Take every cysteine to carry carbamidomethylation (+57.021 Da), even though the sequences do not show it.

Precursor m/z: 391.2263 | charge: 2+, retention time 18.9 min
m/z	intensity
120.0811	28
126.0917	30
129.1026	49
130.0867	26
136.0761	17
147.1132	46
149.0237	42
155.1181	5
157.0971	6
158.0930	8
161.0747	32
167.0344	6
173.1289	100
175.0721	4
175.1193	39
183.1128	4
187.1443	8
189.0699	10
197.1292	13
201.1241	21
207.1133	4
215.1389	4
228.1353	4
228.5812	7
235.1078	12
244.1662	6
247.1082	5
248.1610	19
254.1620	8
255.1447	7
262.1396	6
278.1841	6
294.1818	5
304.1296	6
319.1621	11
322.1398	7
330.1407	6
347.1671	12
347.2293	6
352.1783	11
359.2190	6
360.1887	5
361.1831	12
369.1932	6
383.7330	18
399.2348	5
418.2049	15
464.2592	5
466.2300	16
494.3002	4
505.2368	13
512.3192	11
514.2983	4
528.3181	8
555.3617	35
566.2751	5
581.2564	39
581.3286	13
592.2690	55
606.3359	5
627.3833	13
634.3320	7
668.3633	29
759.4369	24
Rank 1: LSSFVTK
Probability: 99%
Mods: none; Error: -0.1 ppm; Measured neutral mass: 780.438 Da
Peak annotations: 120.0811 Imm-F, 129.1026 y1-H2O+, 130.0867 y1-NH3+, 147.1132 y1+, 173.1289 a2+, 183.1128 b2-H2O+, 201.1241 b2+, 248.1610 y2+, 304.1296 internal-SSF-H2O, 322.1398 internal-SSF, 347.2293 y3+, 494.3002 y4+, 581.3286 y5+, 668.3633 y6+

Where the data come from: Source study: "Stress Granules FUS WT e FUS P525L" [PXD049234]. Origin (species): Homo sapiens. Sample conditions: material: stress granule immunoprecipitate; genotype: FUS wild type; treatment: anti-GFP pull-down (GFP-G3BP1); stress: sodium arsenite 0.5 mM. Digestion enzyme: trypsin. MS2 spectra: HCD, acquired on Orbitrap Exploris 480.